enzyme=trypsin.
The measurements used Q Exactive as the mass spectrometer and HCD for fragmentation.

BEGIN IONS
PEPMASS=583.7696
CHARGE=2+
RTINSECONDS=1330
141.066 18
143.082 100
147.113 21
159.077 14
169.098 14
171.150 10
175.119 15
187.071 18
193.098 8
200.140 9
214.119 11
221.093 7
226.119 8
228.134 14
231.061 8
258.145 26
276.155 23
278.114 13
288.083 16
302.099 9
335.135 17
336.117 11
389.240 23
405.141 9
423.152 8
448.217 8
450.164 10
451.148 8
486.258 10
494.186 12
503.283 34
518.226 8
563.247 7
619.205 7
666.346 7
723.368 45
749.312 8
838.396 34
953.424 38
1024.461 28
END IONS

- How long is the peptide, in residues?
  Its length is 11 residues.

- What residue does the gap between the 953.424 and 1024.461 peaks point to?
  Between the peaks lies a gap of 71.037, matching alanine (A), for which the residue mass is 71.037.

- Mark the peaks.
  143.082 [b2] | 723.368 [y6] | 953.424 [y8] | 503.283 [y4] | 838.396 [y7] | 1024.461 [y9] | 258.145 [y2-H2O] | 389.240 [y3] | 276.155 [y2] | 147.113 [y1] | 187.071 [int AD] | 335.135 [int GYN] | 288.083 [int DDG] | 228.134 [int NL] | 159.077 [int AD-CO] | 278.114 [int YN] | 214.119 [b3] | 336.117 [int DGY] | 450.164 [int DGYN] | 486.258 [y4-NH3] | 200.140 [int NL-CO] | 302.099 [int ADD] | 193.098 [int GY-CO] | 231.061 [int DD] | 451.148 [int DDGY] | 448.217 [int GYNL] | 666.346 [y5] | 221.093 [int GY]

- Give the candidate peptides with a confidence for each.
  AAADDGYNLEK (confidence 99%)

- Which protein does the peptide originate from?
  Glucose transporter rco-3 (MMYC01_203272, A0A175W9A8), residues 541 to 551.

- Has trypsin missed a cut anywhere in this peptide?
  Zero missed sites.

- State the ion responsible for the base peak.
  The m/z 143.082 peak is b2, meaning the first 2 residues (AA), charge 1+.